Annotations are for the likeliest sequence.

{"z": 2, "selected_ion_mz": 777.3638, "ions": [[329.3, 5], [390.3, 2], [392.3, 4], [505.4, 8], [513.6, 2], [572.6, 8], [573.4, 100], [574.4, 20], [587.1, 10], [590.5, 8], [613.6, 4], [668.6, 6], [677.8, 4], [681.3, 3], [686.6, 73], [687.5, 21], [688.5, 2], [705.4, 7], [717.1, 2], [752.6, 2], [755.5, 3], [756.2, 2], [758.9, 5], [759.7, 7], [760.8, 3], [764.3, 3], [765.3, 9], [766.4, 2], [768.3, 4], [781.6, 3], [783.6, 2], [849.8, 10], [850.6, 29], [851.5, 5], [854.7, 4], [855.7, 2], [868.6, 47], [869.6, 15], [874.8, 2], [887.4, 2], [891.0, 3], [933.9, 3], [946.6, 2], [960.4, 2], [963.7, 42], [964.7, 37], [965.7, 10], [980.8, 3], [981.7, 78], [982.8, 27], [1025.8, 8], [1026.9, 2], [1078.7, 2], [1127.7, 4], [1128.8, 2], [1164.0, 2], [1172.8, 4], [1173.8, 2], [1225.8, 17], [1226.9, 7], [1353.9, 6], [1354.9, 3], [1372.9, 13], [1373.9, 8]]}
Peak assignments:
329.3,y2
573.4,y4
686.6,y5
849.8,y6
964.7,y7
1127.7,y8
1353.9,y10
590.5,b5
705.4,b6
868.6,b7
981.7,b8
1078.7,b9
1225.8,b10
1372.9,b11
668.6,y5-H2O
946.6,y7-H2O
572.6,b5-H2O
850.6,b7-H2O
963.7,b8-H2O
574.4,y4 isotope
851.5,b7-H2O isotope
869.6,b7 isotope
965.7,y7 isotope
982.8,b8 isotope
1128.8,y8 isotope
1226.9,b10 isotope
1373.9,b11 isotope
Best hit: SIPEYDYLPFFY - firm
PTMs: none; Bond coverage: 9 of 11; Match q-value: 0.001; Neutral mass: 1552.713 Da; Termini: one end was not made by the enzyme; Stretches of unproven order: S1-I2, P3-E4

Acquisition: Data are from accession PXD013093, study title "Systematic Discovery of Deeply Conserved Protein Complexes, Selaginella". The sample was sourced from Selaginella moellendorffii. Conditions of this sample: run type: fraction series; material: green tissue; extract: native protein extract, size exclusion chromatography; fraction: SEC fraction 26. Peptides were produced with trypsin as the protease. Mass spectrometer: Orbitrap Fusion Lumos. MS2 resolution: low (0.5 m/z tolerance).